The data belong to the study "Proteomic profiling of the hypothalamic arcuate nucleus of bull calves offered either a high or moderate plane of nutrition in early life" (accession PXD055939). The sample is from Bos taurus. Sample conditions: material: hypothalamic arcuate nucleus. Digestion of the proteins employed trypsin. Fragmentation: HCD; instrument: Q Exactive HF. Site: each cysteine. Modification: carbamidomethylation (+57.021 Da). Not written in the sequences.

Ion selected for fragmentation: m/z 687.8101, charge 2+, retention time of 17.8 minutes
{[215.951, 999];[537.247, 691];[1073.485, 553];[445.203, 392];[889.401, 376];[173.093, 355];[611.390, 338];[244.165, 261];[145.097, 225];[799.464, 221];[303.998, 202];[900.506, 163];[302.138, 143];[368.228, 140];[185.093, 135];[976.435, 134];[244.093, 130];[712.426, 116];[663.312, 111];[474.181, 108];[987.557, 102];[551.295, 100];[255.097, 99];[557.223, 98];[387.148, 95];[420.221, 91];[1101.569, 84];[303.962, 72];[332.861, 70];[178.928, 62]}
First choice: TAEPSPEQDGTSR, 0.99
Elemental formula: C54H87N17O25
Monoisotopic mass: 1373.6059 Da
Mass error: -0.2 ppm
Matched intensity: 50%
Bonds covered: 6 of 12
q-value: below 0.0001
Species: Bos taurus
Annotation: 420.221 is y4; 663.312 is y6; 889.401 is y8; 445.203 is y8 2+; 976.435 is y9; 1073.485 is y10; 537.247 is y10 2+; 173.093 is b2; 302.138 is b3; 145.097 is a2; 185.093 is int PS; 244.093 is int QD